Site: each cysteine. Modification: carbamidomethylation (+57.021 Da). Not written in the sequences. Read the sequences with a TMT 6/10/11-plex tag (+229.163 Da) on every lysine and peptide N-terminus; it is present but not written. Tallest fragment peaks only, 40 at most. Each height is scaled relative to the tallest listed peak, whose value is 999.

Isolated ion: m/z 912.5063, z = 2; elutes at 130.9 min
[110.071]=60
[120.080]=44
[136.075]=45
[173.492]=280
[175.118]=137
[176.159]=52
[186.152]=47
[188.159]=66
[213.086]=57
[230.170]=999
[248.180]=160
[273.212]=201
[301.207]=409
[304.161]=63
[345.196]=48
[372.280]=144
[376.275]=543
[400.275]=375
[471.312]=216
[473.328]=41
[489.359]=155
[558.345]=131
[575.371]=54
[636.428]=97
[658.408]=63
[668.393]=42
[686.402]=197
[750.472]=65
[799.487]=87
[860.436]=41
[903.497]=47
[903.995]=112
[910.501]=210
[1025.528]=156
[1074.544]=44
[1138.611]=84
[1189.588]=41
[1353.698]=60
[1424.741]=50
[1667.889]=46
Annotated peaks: 376.275 = y1, 489.359 = y2, 636.428 = y3, 750.472 = y4, 910.501 = y5, 1025.528 = y6, 1138.611 = y7, 1353.698 = y9, 1424.741 = y10, 301.207 = b1, 400.275 = b2, 471.312 = b3, 558.345 = b4, 686.402 = b5, 799.487 = b6, 1074.544 = b8, 668.393 = b5-18, 273.212 = a1, 372.280 = a2, 658.408 = a5, 903.497 = precursor-18^2, 903.995 = precursor-17^2, 120.080 = Imm-F, 230.170 = whole tag
Best match: AVASQLDCNFLK
Confidence: 0.99
Mods: only the fixed ones
Elemental formula: C75[13C]8H136N18[15N]2O23S
Explained intensity: 79%
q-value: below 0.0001
Precursor neutral mass: 1822.998 Da
Residues the ladder does not order: none

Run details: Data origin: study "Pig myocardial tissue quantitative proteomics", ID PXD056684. The sample derives from Sus scrofa domesticus. Proteolysis was carried out with trypsin. Fragment spectra were generated by HCD and measured on Orbitrap Fusion.